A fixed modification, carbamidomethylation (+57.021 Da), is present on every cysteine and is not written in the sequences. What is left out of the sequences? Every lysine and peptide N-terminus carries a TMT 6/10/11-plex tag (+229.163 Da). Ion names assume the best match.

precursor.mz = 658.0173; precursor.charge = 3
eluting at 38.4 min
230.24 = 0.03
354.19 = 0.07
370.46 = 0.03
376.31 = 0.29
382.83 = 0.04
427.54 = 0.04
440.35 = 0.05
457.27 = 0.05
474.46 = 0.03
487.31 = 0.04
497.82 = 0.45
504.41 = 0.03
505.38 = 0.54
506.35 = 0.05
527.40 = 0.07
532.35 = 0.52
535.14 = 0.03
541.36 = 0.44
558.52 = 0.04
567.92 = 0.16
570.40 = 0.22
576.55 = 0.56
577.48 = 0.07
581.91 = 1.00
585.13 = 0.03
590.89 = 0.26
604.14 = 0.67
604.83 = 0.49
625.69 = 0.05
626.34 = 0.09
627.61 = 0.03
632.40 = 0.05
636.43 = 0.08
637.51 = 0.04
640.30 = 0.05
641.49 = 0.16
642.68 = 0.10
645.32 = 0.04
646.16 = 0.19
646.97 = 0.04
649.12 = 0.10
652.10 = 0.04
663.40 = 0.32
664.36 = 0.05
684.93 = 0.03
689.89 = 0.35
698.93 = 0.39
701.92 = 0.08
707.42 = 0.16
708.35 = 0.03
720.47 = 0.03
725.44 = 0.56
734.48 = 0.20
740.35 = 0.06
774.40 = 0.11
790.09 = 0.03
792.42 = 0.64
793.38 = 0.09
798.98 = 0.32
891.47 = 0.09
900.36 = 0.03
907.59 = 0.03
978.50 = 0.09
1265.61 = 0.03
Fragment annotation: 376.31 is y1 +K | 505.38 is y2 +E | 576.55 is y3 +A | 663.40 is y4 +S | 792.42 is y5 +E | 891.47 is y6 +V | 978.50 is y7 +S | 604.83 is y9^2 +S(fo)D | 1265.61 is y10 +G | 701.92 is y11^2 +H | 457.27 is b2 +NI | 570.40 is b3 +I | 707.42 is b4 +H | 354.19 is b4^2 | 382.83 is b5^2 +G | 497.82 is b7^2 +S(fo)D | 541.36 is b8^2 +S | 590.89 is b9^2 +V | 698.93 is b11^2 +ES | 734.48 is b12^2 +A | 798.98 is b13^2 +E | 487.31 is y2-H2O | 645.32 is y4-H2O | 774.40 is y5-H2O | 532.35 is b8-H2O^2 | 581.91 is b9-H2O^2 | 689.89 is b11-H2O^2 | 725.44 is b12-H2O^2 | 790.09 is b13-H2O^2 | 506.35 is y2 isotope | 577.48 is y3 isotope | 664.36 is y4 isotope | 708.35 is b4 isotope | 793.38 is y5 isotope
Call: NIIHGS(fo)DSVESAEK, very likely, 90%
Modified residues: formylation on S6 | Molecular formula: C78[13C]8H140N20[15N]2O30 | Precursor error: -0.7 ppm | Share of listed intensity explained: 78% | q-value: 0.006 | Source protein: Nucleoside diphosphate kinase A (NME1, P15531) | Residues: 115-128 | Species: Homo sapiens

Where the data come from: The specimen is from Homo sapiens. The sample: run type: fraction series; strain: Jurkat; material: cells; health: T-cell acute lymphoblastic leukemia cell line; time: 4 hours; tmt channels: vehicle (DMSO) x3, ALV1 1 µM, ALV2 1 µM; fraction: 5. Enzymatic digestion was performed using trypsin. The instrument in this experiment was Orbitrap Fusion Lumos; ions were fragmented by CID. MS2 resolution: low (0.5 m/z tolerance).